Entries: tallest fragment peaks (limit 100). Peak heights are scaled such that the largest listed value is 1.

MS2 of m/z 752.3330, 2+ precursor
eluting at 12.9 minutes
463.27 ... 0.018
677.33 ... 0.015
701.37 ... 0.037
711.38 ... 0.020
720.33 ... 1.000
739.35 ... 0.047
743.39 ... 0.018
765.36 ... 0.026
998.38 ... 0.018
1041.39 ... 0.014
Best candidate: (+229.16)-M(+15.99)EGSDFESSGGR (90%)
Mods: a TMT 6/10/11-plex tag on the N-terminus and oxidation on M1; Molecular formula: C57[13C]4H95N16[15N]O25S; Precursor mass error: +0.3 ppm; Matched intensity: 10%; Backbone bonds with an ion: 3 of 11; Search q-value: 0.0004; From protein: Inhibitor of growth protein 5 (ING5, Q8WYH8); Residues: 115-126; Organism: Homo sapiens; Neutral mass: 1502.651 Da
Fragment matches: 463.27 [y5]; 739.35 [y7]; 765.36 [b5]; 998.38 [y10]; 1041.39 [b7]

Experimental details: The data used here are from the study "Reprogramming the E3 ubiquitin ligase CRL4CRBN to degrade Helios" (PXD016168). The sample analysed here came from Homo sapiens. Sample details: run type: fraction series; strain: Jurkat; material: cells; health: T-cell acute lymphoblastic leukemia cell line; time: 4 hours; tmt channels: vehicle (DMSO) x3, ALV1 1 µM, ALV2 1 µM; fraction: 2. Digestion of the proteins employed trypsin. Fragment spectra were generated by CID and measured on Orbitrap Fusion Lumos. Fragment tolerance: 0.5 m/z.